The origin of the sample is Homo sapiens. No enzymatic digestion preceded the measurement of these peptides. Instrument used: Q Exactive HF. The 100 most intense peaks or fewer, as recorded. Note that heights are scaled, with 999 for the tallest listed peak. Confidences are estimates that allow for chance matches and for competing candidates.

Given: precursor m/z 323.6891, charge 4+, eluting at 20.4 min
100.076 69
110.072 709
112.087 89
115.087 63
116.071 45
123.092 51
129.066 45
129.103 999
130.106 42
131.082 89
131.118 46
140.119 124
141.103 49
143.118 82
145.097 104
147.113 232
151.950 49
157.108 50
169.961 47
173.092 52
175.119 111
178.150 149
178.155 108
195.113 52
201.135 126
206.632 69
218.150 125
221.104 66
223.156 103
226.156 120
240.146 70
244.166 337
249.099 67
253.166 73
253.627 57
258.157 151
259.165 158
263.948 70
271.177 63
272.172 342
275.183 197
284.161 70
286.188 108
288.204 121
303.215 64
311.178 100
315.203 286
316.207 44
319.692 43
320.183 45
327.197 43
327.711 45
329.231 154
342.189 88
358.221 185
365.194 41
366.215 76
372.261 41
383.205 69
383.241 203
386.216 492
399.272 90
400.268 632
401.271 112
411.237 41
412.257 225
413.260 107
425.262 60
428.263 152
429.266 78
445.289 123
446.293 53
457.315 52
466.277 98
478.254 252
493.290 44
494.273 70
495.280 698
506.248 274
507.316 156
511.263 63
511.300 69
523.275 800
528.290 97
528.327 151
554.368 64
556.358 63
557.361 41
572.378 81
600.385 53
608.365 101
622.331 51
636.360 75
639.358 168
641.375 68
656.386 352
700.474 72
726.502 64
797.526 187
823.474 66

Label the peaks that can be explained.
y1 147.113 | y2 303.215 | y3 400.268 | y4 528.327 | y5 656.386 | b2 258.157 | b3 386.216 | b4 523.275 | b5 636.360 | y1-H2O 129.103 | y2-NH3 286.188 | y3-NH3 383.241 | y4-NH3 511.300 | y5-NH3 639.358 | y5-NH3++ 320.183 | b2-H2O 240.146 | b4-NH3 506.248 | b4-NH3++ 253.627 | a3 358.221 | a4 495.280 | a5 608.365 | imm. H 110.072 | imm. R-NH3 112.087 | y1-H2O M+1 130.106 | y3 M+1 401.271

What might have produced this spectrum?
* RTQHIQQPRK - 0.99

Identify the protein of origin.
Death-associated protein 1 (DAP, P51397), residues 93 to 102.

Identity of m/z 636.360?
For m/z 636.360, the assignment is b5: the first 5 residues (RTQHI), charge 1+.

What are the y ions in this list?
y1, y2, y3, y4 and y5.

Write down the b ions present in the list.
b2, b3, b4 and b5.